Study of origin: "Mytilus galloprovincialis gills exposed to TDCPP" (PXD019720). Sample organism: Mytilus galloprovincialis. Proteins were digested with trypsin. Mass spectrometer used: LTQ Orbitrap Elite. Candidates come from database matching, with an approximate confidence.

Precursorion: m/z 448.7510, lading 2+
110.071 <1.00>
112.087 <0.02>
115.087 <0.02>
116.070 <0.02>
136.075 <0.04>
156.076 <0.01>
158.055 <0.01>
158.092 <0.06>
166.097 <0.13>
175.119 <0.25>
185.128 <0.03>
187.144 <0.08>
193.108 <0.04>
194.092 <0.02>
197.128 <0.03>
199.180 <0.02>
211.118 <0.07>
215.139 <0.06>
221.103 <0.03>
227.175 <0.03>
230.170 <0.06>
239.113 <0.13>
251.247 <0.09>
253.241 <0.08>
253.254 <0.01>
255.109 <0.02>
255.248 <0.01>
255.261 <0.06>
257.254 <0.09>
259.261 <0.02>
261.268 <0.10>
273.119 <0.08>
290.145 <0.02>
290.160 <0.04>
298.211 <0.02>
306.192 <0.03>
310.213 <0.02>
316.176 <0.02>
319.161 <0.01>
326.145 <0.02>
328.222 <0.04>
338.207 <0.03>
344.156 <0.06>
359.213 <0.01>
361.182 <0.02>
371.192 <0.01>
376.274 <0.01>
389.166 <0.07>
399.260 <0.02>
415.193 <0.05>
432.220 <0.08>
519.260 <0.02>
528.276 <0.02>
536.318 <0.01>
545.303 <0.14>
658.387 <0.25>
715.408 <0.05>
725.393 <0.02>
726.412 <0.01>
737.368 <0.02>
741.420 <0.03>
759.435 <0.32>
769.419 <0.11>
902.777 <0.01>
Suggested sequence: HTILAADR, probability 99%
Modified residues: none
Elemental formula: C38H65N13O12
Theoretical neutral mass: 895.4876 Da
Precursor mass error: -0.1 ppm
Share of listed intensity explained: 70%
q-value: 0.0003
Protein's organism: Mytilus galloprovincialis
Precursor neutral mass: 895.487 Da
Order not shown by the fragments: none
Peak labels:
immonium H: 110.071
immonium R-NH3: 112.087
y1-NH3: 158.092
y1: 175.119
internal LA: 185.128
internal TI-CO: 187.144
internal TI-H2O: 197.128
internal IL-CO: 199.180
a2: 211.118
internal TI: 215.139
b2-H2O: 221.103
internal IL: 227.175
b2: 239.113
y2-NH3: 273.119
y2: 290.145
internal ILA: 298.211
internal TIL-H2O: 310.213
internal TIL: 328.222
y3-NH3: 344.156
y3: 361.182
internal LAAD: 371.192
internal TILA: 399.260
y4-NH3: 415.193
y4: 432.220
y5-NH3: 528.276
b5: 536.318
y5: 545.303
y6: 658.387
y7-H2O: 741.420
y7: 759.435